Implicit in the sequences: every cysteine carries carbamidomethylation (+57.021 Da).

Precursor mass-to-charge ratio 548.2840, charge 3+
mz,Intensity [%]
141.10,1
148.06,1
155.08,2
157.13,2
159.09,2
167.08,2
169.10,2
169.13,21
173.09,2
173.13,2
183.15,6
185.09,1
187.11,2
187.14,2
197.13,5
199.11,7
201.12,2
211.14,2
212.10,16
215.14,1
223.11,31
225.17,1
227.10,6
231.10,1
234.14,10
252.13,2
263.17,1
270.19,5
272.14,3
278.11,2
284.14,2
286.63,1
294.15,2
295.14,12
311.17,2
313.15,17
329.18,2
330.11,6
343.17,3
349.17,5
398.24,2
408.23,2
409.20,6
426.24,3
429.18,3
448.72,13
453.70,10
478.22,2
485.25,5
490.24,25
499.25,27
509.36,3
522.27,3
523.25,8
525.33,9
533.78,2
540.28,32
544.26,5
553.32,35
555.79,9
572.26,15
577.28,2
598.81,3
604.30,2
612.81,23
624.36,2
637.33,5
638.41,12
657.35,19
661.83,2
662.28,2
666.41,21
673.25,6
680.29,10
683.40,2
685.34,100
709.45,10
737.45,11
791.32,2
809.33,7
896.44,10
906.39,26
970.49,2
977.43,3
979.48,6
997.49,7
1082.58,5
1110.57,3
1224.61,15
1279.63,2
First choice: RDHYIPNTLNPVFG
Estimated probability: 99%
Elemental formula: C75H111N21O21; Monoisotopic mass: 1641.8263 Da; Matched intensity: 62%; Cleavages seen: 9 of 13; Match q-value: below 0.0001; From protein: Myoferlin (Myof, Q69ZN7); Location: 1577-1590
Ion assignments:
m/z 685.34: b5
m/z 540.28: internal PNTLN
m/z 223.11: y2
m/z 499.25: b8++
m/z 490.24: b8-H2O++
m/z 612.81: b10++
m/z 169.13: internal PV-CO
m/z 657.35: a5
m/z 313.15: internal PNT
m/z 212.10: internal PN
m/z 1224.61: b10
m/z 572.26: b4
m/z 448.72: b7++
m/z 295.14: internal PNT-H2O
m/z 896.44: b7
m/z 555.79: b9++
m/z 997.49: b8
m/z 183.15: internal IP-CO
m/z 409.20: b3
m/z 979.48: b8-H2O
m/z 544.26: a4
m/z 1082.58: a9
m/z 197.13: internal PV
m/z 637.33: internal PNTLNP
m/z 343.17: b5++
m/z 1110.57: b9
m/z 272.14: b2
m/z 426.24: internal IPNT
m/z 604.30: b10-NH3++
m/z 329.18: internal NTL
m/z 187.14: internal TL-CO
m/z 311.17: internal NPV
m/z 211.14: internal IP
m/z 286.63: b4++
m/z 215.14: internal TL

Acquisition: The study identifies MHC class II peptides from Francisella tularensis presented by mouse bone marrow-derived dendritic cells infected with the LVS strain or its dsbA deletion mutant, with lipopolysaccharide-stimulated uninfected cells as controls. It also compares the proteomes of in vitro cultured LVS and LVS dsbA mutant bacteria by label-free quantitation. Was there a digestion step? No, the peptides were measured without protease treatment. Data were collected on Q Exactive.